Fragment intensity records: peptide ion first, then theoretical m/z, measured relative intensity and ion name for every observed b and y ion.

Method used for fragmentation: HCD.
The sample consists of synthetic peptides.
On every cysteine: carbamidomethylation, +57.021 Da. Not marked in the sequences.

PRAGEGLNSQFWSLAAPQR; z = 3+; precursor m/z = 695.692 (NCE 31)
175.119	19	y1
400.230	41	y3
441.725	15	b9++
471.267	46	y4
505.754	27	b10++
511.262	9	b5
542.305	83	y5
579.289	25	b11++
655.389	40	y6
672.328	11	b12++
681.368	19	b7
715.844	9	b13++
742.421	100	y7
795.411	21	b8
882.443	11	b9
928.500	66	y8
1010.501	26	b10
1075.568	27	y9
1157.570	21	b11

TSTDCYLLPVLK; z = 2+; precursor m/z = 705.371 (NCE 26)
147.113	21	y1
189.087	22	b2
260.197	16	y2
359.265	2	y3
405.162	11	b4
456.318	100	y4
503.294	9	y8++
565.192	4	b5
569.402	35	y5
611.331	13	y10++
654.847	6	y11++
682.486	32	y6
728.256	4	b6
841.340	8	b7
845.549	31	y7
954.424	7	b8
1005.580	14	y8
1120.607	23	y9
1221.655	18	y10

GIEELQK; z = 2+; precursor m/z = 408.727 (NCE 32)
147.113	48	y1
171.113	39	b2
275.171	25	y2
380.216	8	y6++
388.255	29	y3
517.298	22	y4
646.341	100	y5

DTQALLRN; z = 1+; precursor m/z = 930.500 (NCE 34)
133.061	7	y1
217.082	4	b2
289.162	7	y2
345.140	34	b3
402.246	4	y3
416.178	100	b4
515.330	4	y4
529.262	39	b5
586.367	6	y5
642.346	10	b6
714.426	3	y6
798.447	51	b7
815.473	99	y7

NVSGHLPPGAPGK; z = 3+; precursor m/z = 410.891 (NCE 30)
147.113	12	y1
151.097	2	y3++
204.134	10	y2
214.119	10	b2
263.653	6	y6++
301.187	52	y3
312.179	25	y7++
353.188	1	b7++
372.224	5	y4
429.246	15	y5
437.251	2	y9++
465.761	2	y10++
509.277	16	y11++
526.298	44	y6
558.812	4	y12++
608.315	5	b6
623.351	100	y7
736.435	9	y8

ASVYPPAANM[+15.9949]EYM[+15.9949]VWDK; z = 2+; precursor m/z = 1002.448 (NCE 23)
147.113	1	y1
159.076	1	b2
258.145	6	b3
262.140	1	y2
421.208	5	b4
448.219	2	y3
518.261	2	b5
547.287	1	y4
615.314	1	b6
686.351	1	b7
694.323	1	y5
695.294	1	y11++
743.821	1	y12++
757.388	1	b8
792.347	100	y13++
857.386	1	y6
871.431	1	b9
873.879	14	y14++
923.413	1	y15++
986.429	1	y7
1018.466	1	b10
1133.464	1	y8
1147.509	1	b11
1247.507	2	y9
1310.572	1	b12
1318.544	2	y10
1389.581	1	y11
1457.608	1	b13
1486.634	5	y12
1556.676	1	b14
1583.687	19	y13
1742.755	1	b15
1746.750	1	y14

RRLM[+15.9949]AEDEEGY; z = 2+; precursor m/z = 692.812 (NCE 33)
182.081	24	y1
239.103	28	y2
313.210	4	b2
368.145	4	y3
387.208	10	b6++
426.294	4	b3
444.721	100	b7++
497.188	5	y4
509.243	13	b8++
573.764	22	b9++
602.275	10	b10++
612.215	3	y5
888.436	3	b7

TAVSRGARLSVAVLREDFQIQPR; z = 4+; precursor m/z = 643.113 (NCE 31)
173.092	14	b2
175.119	14	y1
257.161	1	y4++
258.150	2	b5++
272.172	11	y2
400.230	21	y3
456.772	2	b9++
500.288	2	b10++
513.314	18	y4
524.295	2	y13+++
549.823	2	b11++
556.329	4	b16+++
585.341	7	b12++
594.671	100	b17+++
634.875	17	b13++
641.373	9	y5
651.352	5	y10++
685.720	7	y18+++
686.380	19	b19+++
691.417	5	b14++
700.886	4	y11++
724.075	8	b20+++
736.404	13	y12++
766.761	14	b21+++
766.764	14	y20+++
785.939	4	y13++
788.441	31	y6
799.112	3	b22+++
799.787	4	y21+++
829.455	8	y14++
885.997	8	y15++
903.468	2	y7
1032.511	4	y8

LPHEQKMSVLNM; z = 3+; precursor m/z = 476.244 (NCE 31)
150.058	100	y1
211.144	13	b2
264.101	28	y2
348.203	15	b3
367.203	4	b6++
377.185	2	y3
432.723	7	b7++
477.246	15	b4
525.774	57	b9++
582.316	17	b10++
605.304	13	b5
639.337	11	b11++
657.321	3	y11++
733.399	9	b6
864.440	5	b7
951.472	4	b8
1050.540	4	b9
1163.624	1	b10

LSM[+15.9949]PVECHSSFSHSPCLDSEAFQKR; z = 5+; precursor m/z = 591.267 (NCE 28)
175.119	11	y1
201.123	41	b2
289.674	9	y4++
325.193	31	y5++
348.159	9	b3
431.272	17	y3
433.230	25	y7++
450.887	45	y11+++
479.898	14	y12+++
490.743	8	y8++
547.285	9	y9++
578.341	21	y4
627.301	15	y10++
632.628	16	y16+++
649.378	18	y5
661.639	18	y17+++
673.323	25	b6
675.827	94	y11++
689.792	10	b12++
707.325	12	y18+++
719.343	38	y12++
760.669	18	y19+++
803.683	35	y20+++
836.706	10	y21+++
865.453	15	y7
869.057	100	y22+++

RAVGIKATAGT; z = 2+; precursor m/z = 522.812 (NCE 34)
120.066	11	y1
177.087	17	y2
228.146	5	b2
248.124	6	y3
313.211	3	b6++
327.214	11	b3
348.729	35	b7++
349.172	8	y4
384.235	14	b4
399.253	37	b8++
420.209	4	y5
434.772	23	b9++
463.283	16	b10++
497.319	100	b5
548.304	9	y6
625.414	56	b6
696.452	41	b7
718.409	1	y8
797.499	12	b8
817.478	1	y9
868.536	5	b9
888.515	2	y10
925.558	3	b10

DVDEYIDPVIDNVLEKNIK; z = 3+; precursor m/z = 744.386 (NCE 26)
147.113	3	y1
215.103	53	b2
260.197	2	y2
330.130	29	b3
374.240	3	y3
459.172	24	b4
479.290	1	y8++
502.335	4	y4
536.803	1	y9++
593.346	2	y10++
622.235	11	b5
631.377	2	y5
642.880	1	y11++
691.406	64	y12++
735.320	3	b6
748.920	54	y13++
805.462	80	y14++
843.530	1	y7
850.346	1	b7
886.993	75	y15++
951.515	25	y16++
957.573	5	y8
1009.028	100	y17++
1072.600	5	y9
1185.684	4	y10
1284.752	1	y11
1381.805	7	y12
1496.832	3	y13

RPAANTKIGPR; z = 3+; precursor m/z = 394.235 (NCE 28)
165.100	1	y3++
175.119	5	y1
198.621	1	b4++
221.642	3	y4++
254.161	2	b2
255.643	1	b5++
272.172	5	y2
285.690	6	y5++
306.167	2	b6++
325.198	6	b3
329.193	57	y3
336.214	4	y6++
370.214	4	b7++
393.235	1	y7++
396.235	13	b4
426.756	11	b8++
428.754	1	y8++
442.277	100	y4
455.267	2	b9++
464.272	2	y9++
503.793	1	b10++
510.278	24	b5
512.799	8	y10++
570.372	9	y5
611.326	21	b6
671.420	2	y6
739.421	5	b7
785.463	1	y7
856.500	1	y8
927.537	1	y9
1024.590	1	y10